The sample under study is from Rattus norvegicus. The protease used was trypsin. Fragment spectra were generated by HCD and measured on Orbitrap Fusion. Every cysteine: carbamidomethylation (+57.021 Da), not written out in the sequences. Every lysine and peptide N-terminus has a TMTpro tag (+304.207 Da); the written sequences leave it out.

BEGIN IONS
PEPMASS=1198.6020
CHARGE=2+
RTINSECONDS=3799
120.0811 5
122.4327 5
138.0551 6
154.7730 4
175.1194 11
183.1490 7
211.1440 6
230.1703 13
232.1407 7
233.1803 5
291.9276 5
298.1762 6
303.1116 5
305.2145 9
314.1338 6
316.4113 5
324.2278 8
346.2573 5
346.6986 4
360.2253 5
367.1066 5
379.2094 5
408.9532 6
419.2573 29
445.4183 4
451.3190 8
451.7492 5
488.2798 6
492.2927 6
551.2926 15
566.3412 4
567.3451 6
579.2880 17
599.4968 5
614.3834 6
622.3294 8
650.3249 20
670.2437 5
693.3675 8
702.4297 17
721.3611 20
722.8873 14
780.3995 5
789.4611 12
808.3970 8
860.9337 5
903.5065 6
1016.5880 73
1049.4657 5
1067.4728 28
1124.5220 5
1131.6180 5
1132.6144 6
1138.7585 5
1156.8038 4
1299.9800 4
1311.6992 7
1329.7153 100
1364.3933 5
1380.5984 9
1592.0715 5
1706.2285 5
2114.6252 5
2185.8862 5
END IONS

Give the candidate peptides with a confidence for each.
{"NCAASGSDPTDLNSPLLFGR": 0.90}

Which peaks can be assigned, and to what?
{"imm F": 120.0811, "y1": 175.1194, "internal PL-CO": 183.1490, "internal PL": 211.1440, "y2": 232.1407, "internal SPL": 298.1762, "internal CAA": 303.1116, "intact tag": 305.2145, "internal DPT": 314.1338, "internal PLL": 324.2278, "y3": 379.2094, "b1": 419.2573, "y4": 492.2927, "a2": 551.2926, "b2": 579.2880, "a3": 622.3294, "b3": 650.3249, "a4": 693.3675, "y6": 702.4297, "b4": 721.3611, "a5": 780.3995, "y7": 789.4611, "b5": 808.3970, "y8": 903.5065, "y9": 1016.5880, "b8-H2O": 1049.4657, "b8": 1067.4728, "y10": 1131.6180, "y10 M+1": 1132.6144, "y12-H2O": 1311.6992, "y12": 1329.7153, "b11": 1380.5984}